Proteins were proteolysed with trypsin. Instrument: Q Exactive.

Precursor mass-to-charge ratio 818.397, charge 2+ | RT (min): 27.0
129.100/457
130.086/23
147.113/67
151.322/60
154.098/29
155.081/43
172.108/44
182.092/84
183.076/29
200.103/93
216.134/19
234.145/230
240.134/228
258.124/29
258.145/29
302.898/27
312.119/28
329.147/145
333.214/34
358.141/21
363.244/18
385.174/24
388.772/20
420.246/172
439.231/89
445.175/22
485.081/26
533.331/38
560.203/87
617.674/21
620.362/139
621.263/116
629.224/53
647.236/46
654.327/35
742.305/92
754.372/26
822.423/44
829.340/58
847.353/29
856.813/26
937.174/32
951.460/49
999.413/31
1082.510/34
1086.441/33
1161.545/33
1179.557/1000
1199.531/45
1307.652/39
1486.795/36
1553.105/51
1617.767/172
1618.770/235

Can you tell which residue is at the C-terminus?
K (lysine).

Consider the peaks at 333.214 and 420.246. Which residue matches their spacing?
Here the gap is 87.032, a match for serine (S) with its residue mass of 87.032.

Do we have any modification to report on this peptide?
No reportable modification.

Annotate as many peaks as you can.
y(1) +K at 147.11; y(2) +S at 234.15; y(3) +V at 333.21; y(4) +S at 420.25; y(5) +I at 533.33; y(6) +S at 620.36; y(8) +SD at 822.42; y(9) +E at 951.46; y(10) +M at 1082.51; y(11) +P at 1179.56; y(12) +K at 1307.65; y(12)++ at 654.33; y(14)++ +AE at 754.37; b(2) +QA at 200.10; b(3) +E at 329.15; y(1)-NH3 at 130.09; y(2)-H2O at 216.13; y(11)-H2O at 1161.55; b(2)-H2O at 182.09; b(2)-NH3 at 183.08; b(3)-NH3 at 312.12; b(4)-H2O at 439.23; b(9)-NH3 at 999.41; b(10)-NH3 at 1086.44; b(11)-NH3 at 1199.53; a(2) at 172.11; int. EK-H2O at 240.13; int. EK at 258.15; int. PME at 358.14; int. PMES at 445.18; int. PMESD at 560.20; int. PMESDS at 647.24

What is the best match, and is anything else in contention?
QAEKPMESDSISVSK
Confidence in the match: 99%

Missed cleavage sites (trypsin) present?
The peptide contains none.